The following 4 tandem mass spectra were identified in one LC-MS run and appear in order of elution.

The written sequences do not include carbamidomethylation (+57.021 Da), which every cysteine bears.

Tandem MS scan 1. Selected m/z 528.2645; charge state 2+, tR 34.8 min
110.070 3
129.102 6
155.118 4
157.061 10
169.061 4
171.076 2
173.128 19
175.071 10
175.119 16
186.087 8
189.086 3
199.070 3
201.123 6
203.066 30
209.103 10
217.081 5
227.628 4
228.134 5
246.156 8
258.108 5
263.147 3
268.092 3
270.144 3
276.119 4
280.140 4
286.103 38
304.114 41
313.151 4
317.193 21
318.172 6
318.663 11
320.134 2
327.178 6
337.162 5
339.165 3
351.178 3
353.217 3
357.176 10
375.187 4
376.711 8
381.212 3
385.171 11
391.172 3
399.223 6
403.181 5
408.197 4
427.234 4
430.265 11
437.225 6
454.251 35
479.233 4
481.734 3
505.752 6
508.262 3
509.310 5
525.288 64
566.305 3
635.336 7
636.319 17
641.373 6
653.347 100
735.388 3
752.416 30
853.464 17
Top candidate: SDTVQAHAAR - very high
PTMs: none | Calculated mass: 1054.5156 Da | Species: Homo sapiens
Matched peaks:
110.070 3 immonium H
129.102 6 none
155.118 4 none
157.061 10 none
169.061 4 none
171.076 2 none
173.128 19 TV-CO internal
175.071 10 a2
175.119 16 y1
186.087 8 none
189.086 3 DT-CO internal
199.070 3 DT-H2O internal
201.123 6 TV internal
203.066 30 b2
209.103 10 AH internal
217.081 5 DT internal
227.628 4 none
228.134 5 VQ internal
246.156 8 y2
258.108 5 none
263.147 3 y5++
268.092 3 none
270.144 3 none
276.119 4 a3
280.140 4 AHA internal
286.103 38 b3-H2O
304.114 41 b3
313.151 4 none
317.193 21 y3
318.172 6 none
318.663 11 y6-NH3++
320.134 2 none
327.178 6 y6++
337.162 5 QAH internal
339.165 3 none
351.178 3 AHAA internal
353.217 3 none
357.176 10 none
375.187 4 a4
376.711 8 y7++
381.212 3 none
385.171 11 b4-H2O
391.172 3 none
399.223 6 none
403.181 5 b4
408.197 4 QAHA internal
427.234 4 y8++
430.265 11 none
437.225 6 y4-NH3
454.251 35 y4
479.233 4 none
481.734 3 none
505.752 6 none
508.262 3 y5-NH3
509.310 5 none
525.288 64 y5
566.305 3 none
635.336 7 none
636.319 17 y6-NH3
641.373 6 none
653.347 100 y6
735.388 3 y7-NH3
752.416 30 y7
853.464 17 y8

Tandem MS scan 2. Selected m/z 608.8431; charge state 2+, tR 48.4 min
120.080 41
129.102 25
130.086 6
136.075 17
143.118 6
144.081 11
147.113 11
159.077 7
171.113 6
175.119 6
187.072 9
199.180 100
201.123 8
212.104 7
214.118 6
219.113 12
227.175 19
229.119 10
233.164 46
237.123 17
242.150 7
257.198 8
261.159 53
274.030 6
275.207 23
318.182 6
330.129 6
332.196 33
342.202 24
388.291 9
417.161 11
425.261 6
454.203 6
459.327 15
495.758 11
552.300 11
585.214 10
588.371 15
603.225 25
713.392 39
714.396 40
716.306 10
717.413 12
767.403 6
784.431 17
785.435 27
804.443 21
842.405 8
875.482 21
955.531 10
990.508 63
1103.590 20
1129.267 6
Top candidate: LLDASEEAIKK - very high
PTMs: none | Calculated mass: 1215.6711 Da | Species: Homo sapiens
Matched peaks:
120.080 41 none
129.102 25 y1-H2O
130.086 6 y1-NH3
136.075 17 none
143.118 6 none
144.081 11 none
147.113 11 y1
159.077 7 none
171.113 6 none
175.119 6 none
187.072 9 none
199.180 100 a2
201.123 8 none
212.104 7 none
214.118 6 none
219.113 12 none
227.175 19 b2
229.119 10 none
233.164 46 none
237.123 17 none
242.150 7 none
257.198 8 y2-H2O
261.159 53 none
274.030 6 none
275.207 23 y2
318.182 6 none
330.129 6 EEA internal
332.196 33 none
342.202 24 b3
388.291 9 y3
417.161 11 ASEE internal
425.261 6 none
454.203 6 none
459.327 15 y4
495.758 11 y9++
552.300 11 y10++
585.214 10 none
588.371 15 y5
603.225 25 none
713.392 39 none
714.396 40 none
716.306 10 none
717.413 12 y6
767.403 6 none
784.431 17 none
785.435 27 none
804.443 21 y7
842.405 8 none
875.482 21 y8
955.531 10 none
990.508 63 y9
1103.590 20 y10
1129.267 6 none

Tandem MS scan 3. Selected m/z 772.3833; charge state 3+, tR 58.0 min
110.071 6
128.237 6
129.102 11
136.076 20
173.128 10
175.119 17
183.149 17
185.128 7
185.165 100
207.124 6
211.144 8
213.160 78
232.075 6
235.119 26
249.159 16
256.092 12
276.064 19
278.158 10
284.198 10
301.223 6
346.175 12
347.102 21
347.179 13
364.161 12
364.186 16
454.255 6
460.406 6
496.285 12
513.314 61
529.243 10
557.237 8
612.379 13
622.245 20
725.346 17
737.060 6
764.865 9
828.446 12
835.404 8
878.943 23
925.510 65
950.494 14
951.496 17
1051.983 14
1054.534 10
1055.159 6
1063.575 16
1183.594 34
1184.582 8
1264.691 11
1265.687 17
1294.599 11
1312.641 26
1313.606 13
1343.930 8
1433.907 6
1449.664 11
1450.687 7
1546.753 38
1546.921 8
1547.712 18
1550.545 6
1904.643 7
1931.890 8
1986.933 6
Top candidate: VLACDPLPHEEEPSEVPQLR - very high
PTMs: only the fixed ones | Calculated mass: 2314.1263 Da | Species: Homo sapiens
Matched peaks:
110.071 6 immonium H
128.237 6 none
129.102 11 none
136.076 20 none
173.128 10 none
175.119 17 y1
183.149 17 PL-CO internal
185.128 7 LA internal
185.165 100 a2
207.124 6 PH-CO internal
211.144 8 PL internal
213.160 78 b2
232.075 6 AC internal
235.119 26 PH internal
249.159 16 none
256.092 12 none
276.064 19 CD internal
278.158 10 none
284.198 10 b3
301.223 6 none
346.175 12 none
347.102 21 ACD internal
347.179 13 none
364.161 12 PHE internal
364.186 16 none
454.255 6 y8-H2O++
460.406 6 none
496.285 12 y4-NH3
513.314 61 y4
529.243 10 none
557.237 8 none
612.379 13 y5
622.245 20 PHEEE internal
725.346 17 y12++
737.060 6 none
764.865 9 y13-H2O++
828.446 12 y7
835.404 8 none
878.943 23 y15++
925.510 65 y8
950.494 14 none
951.496 17 none
1051.983 14 y18++
1054.534 10 y9
1055.159 6 none
1063.575 16 none
1183.594 34 y10
1184.582 8 none
1264.691 11 none
1265.687 17 none
1294.599 11 none
1312.641 26 y11
1313.606 13 none
1343.930 8 none
1433.907 6 none
1449.664 11 none
1450.687 7 none
1546.753 38 y13
1546.921 8 none
1547.712 18 none
1550.545 6 none
1904.643 7 none
1931.890 8 none
1986.933 6 none

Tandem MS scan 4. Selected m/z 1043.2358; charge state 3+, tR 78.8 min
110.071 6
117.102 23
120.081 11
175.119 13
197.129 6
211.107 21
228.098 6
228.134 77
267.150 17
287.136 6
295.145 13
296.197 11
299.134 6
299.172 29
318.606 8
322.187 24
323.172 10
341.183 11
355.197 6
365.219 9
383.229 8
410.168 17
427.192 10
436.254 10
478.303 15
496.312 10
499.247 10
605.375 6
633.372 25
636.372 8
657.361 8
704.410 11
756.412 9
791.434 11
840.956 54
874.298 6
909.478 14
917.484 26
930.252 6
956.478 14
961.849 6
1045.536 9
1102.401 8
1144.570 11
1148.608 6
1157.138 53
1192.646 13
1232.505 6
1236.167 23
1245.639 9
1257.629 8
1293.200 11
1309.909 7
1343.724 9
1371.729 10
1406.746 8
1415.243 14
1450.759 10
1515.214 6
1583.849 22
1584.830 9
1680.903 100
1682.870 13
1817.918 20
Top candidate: VQASGTLSAPVVSIHPPQLTVQPGQLAEFR - high
PTMs: none | Calculated mass: 3126.6826 Da | Species: Homo sapiens
Matched peaks:
110.071 6 immonium H
117.102 23 none
120.081 11 immonium F
175.119 13 y1
197.129 6 PV internal
211.107 21 b2-NH3
228.098 6 none
228.134 77 b2
267.150 17 none
287.136 6 QAS internal
295.145 13 none
296.197 11 PVV internal
299.134 6 none
299.172 29 b3
318.606 8 none
322.187 24 y2
323.172 10 PPQ internal
341.183 11 none
355.197 6 SAPV internal
365.219 9 none
383.229 8 PVVS internal
410.168 17 none
427.192 10 none
436.254 10 PPQL internal
478.303 15 none
496.312 10 PVVSI internal
499.247 10 none
605.375 6 none
633.372 25 PVVSIH internal
636.372 8 PPQLTV internal
657.361 8 b7
704.410 11 none
756.412 9 none
791.434 11 none
840.956 54 y15++
874.298 6 none
909.478 14 y16++
917.484 26 y8
930.252 6 none
956.478 14 none
961.849 6 none
1045.536 9 y9
1102.401 8 none
1144.570 11 none
1148.608 6 y21-NH3++
1157.138 53 y21++
1192.646 13 y22++
1232.505 6 none
1236.167 23 y23++
1245.639 9 y11
1257.629 8 none
1293.200 11 none
1309.909 7 none
1343.724 9 none
1371.729 10 y26++
1406.746 8 y27-NH3++
1415.243 14 y27++
1450.759 10 y28++
1515.214 6 none
1583.849 22 y14
1584.830 9 none
1680.903 100 y15
1682.870 13 none
1817.918 20 none

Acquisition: The sample comes from Homo sapiens. Fragmentation technique: HCD.